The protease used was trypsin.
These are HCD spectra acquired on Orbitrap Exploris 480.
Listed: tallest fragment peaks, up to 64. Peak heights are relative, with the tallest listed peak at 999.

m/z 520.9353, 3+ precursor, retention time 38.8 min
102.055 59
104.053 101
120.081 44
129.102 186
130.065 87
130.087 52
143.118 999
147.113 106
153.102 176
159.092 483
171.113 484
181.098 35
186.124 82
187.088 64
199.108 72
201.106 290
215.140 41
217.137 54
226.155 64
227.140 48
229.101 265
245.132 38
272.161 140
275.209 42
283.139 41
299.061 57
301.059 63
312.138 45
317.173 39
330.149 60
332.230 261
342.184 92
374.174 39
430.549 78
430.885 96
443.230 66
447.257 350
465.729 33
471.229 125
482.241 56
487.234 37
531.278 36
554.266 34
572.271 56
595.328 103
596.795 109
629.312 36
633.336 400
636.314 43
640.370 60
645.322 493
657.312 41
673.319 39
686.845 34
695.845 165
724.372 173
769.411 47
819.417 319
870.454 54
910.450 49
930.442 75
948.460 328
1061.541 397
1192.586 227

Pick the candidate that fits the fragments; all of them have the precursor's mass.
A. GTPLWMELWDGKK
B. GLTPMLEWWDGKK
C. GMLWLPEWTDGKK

It's B: GLTPMLEWWDGKK. How many b and y ions does each candidate match? 8 for A, 16 for B and 4 for C.

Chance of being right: 0.99
Assignments:
ion	m/z
a2	143.118
y10^2+	645.322
b2	171.113
imm. W	159.092
y5	633.336
y8	1061.541
y4	447.257
y7	948.460
y6	819.417
int PM-CO	201.106
int PM	229.101
y3	332.230
y9	1192.586
y1-H2O	129.102
b2-H2O	153.102
b7-H2O	724.372
y11^2+	695.845
b3	272.161
int PMLE	471.229
y9^2+	596.795
y1	147.113
b6-H2O	595.328
imm. M	104.053
y10^3+ iso1	430.885
int PML	342.184
int GK	186.124
y10^3+	430.549
y7-H2O	930.442
int TP	199.108
int LTPM	443.230
int TPM	330.149
imm. E	102.055
b5-H2O	482.241
int ML-CO	217.137
y1-NH3	130.087
b8-H2O	910.450
int TPM-H2O	312.138
y10-H2O^2+	636.314
y2	275.209
int LT	215.140
int PMLEW	657.312
y5^2+	317.173
int MLE	374.174
int ML	245.132
int WDGK	487.234
y8^2+	531.278
int TP-H2O	181.098
y11-H2O^2+	686.845
y7-H2O^2+	465.729